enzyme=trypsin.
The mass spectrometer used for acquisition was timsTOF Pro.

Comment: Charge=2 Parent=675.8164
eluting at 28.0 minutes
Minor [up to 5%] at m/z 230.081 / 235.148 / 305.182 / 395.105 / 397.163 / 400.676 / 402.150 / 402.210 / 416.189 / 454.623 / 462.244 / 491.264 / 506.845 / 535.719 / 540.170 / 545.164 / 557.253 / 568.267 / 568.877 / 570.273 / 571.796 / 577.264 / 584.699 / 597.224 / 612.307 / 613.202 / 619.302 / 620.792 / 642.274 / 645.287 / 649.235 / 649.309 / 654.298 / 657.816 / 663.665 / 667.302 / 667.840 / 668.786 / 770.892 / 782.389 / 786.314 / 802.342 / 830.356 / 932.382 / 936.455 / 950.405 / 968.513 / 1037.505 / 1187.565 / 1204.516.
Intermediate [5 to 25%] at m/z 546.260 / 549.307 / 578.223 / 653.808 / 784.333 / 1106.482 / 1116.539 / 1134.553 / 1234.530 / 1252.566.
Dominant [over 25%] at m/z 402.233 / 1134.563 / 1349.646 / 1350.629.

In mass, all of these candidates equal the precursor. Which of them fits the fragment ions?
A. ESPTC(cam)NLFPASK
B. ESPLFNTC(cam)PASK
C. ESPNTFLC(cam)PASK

A, ESPTC(cam)NLFPASK. b and y ions with a match: 8 for A, 5 for B and 6 for C.

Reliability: 0.90
Peak assignments: 305.182 [y3], 402.233 [y4], 549.307 [y5], 667.302 [precursor-NH3^2], 784.333 [b7-H2O], 802.342 [b7], 932.382 [b8-NH3], 936.455 [y8], 1037.505 [y9], 1116.539 [y10-H2O], 1134.563 [y10], 1204.516 [b11], 1350.629 [precursor]